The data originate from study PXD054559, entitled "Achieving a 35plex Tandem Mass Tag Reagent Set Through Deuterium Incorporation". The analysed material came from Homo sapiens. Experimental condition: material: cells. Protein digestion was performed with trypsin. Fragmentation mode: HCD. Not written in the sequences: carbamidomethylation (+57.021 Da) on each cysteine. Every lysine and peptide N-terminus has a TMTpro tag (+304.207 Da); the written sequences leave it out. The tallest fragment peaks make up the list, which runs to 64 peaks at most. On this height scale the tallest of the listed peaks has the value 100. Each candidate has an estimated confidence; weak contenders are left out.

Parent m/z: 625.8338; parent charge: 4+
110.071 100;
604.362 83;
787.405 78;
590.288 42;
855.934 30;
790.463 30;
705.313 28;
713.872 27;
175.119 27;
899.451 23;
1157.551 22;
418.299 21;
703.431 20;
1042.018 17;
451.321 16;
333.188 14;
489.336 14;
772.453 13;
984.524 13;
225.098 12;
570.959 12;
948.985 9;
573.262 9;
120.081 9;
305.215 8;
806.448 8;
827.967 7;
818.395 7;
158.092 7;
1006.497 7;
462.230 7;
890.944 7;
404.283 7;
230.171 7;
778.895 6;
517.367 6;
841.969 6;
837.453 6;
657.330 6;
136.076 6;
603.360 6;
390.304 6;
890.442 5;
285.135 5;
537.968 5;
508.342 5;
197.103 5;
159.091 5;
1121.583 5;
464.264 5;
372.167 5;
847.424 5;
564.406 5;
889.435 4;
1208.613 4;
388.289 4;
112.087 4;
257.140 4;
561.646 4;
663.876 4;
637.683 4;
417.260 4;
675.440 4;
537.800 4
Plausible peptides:
1. IADVSHFIRPGNALDQESAR: near certain
Modifications: only the fixed ones | Formula: C102[13C]7H175N31[15N]2O34 | Calculated mass: 2499.3155 Da | Mass error: -3.7 ppm | Backbone bonds with an ion: 16 of 19 | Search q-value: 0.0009 | Precursor neutral mass: 2499.306 Da | Order taken from the database: P10-N12, S18-A19
What each peak is: [(110.07, "imm. H"), (112.09, "imm. R-17"), (120.08, "imm. F"), (158.09, "y1-17"), (175.12, "y1"), (197.10, "int(SH-28)"), (225.10, "int(SH)"), (257.14, "int(HF-28)"), (285.14, "int(HF)"), (305.22, "tag ion"), (333.19, "y3"), (372.17, "int(SHF)"), (390.30, "a1"), (417.26, "int(FIR)"), (418.30, "b1"), (462.23, "y4"), (464.26, "b6^2+"), (489.34, "b2"), (537.80, "b7^2+"), (537.97, "b12^3+"), (561.65, "b13^3+"), (570.96, "y15^3+"), (573.26, "y5-17"), (590.29, "y5"), (604.36, "b3"), (637.68, "b15^3+"), (657.33, "y12^2+"), (663.88, "b9-17^2+"), (675.44, "a4"), (703.43, "b4"), (705.31, "y6"), (713.87, "y13^2+"), (772.45, "b5-18"), (778.90, "y14-17^2+"), (787.41, "y14^2+"), (790.46, "b5"), (806.45, "b12^2+"), (818.40, "y7"), (841.97, "b13^2+"), (847.42, "y15-17^2+"), (855.93, "y15^2+"), (889.44, "y8"), (890.44, "y16-18^2+"), (890.94, "y16-17^2+"), (899.45, "y16^2+"), (948.99, "y17^2+"), (1006.50, "y18^2+"), (1042.02, "y19^2+"), (1157.55, "y11")]